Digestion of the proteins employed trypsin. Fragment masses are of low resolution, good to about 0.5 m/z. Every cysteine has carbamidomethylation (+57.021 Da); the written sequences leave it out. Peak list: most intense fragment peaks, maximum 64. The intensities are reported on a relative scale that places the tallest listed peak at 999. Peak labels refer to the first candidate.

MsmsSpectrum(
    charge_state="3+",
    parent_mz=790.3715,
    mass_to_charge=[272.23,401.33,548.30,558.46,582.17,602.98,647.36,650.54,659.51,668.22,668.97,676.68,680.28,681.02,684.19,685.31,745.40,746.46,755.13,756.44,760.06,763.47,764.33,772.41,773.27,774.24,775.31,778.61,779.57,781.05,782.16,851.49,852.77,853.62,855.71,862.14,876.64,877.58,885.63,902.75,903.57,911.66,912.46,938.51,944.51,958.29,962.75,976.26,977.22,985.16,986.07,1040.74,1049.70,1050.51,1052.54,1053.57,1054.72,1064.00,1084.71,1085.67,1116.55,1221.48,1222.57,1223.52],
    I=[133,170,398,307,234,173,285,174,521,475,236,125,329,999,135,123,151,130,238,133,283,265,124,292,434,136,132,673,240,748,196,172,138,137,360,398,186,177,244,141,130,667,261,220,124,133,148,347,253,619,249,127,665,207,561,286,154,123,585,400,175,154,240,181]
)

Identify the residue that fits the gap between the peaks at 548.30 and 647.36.
gap=99.06; residue=valine (V); residue mass=99.07

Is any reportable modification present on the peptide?
No reportable modification.

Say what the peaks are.
911.66 b17 2+; 1049.70 b19 2+; 985.16 b18 2+; 1052.54 y9; 659.51 b12 2+; 862.14 b16 2+; 548.30 y4; 976.26 b18-H2O 2+ or b9; 1053.57 y9 13C; 647.36 y5; 760.06 b14 2+; 763.47 b6; 885.63 y16 2+; 582.17 b5-H2O; 938.51 y8; 876.64 y16-H2O 2+; 650.54 b12-H2O 2+; 602.98 b11 2+; 851.49 y7; 401.33 y3; 745.40 b6-H2O; 272.23 y2; 764.33 b6 13C

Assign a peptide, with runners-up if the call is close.
EPQNMYGGVNNINSGFVFEPR
ID confidence: confident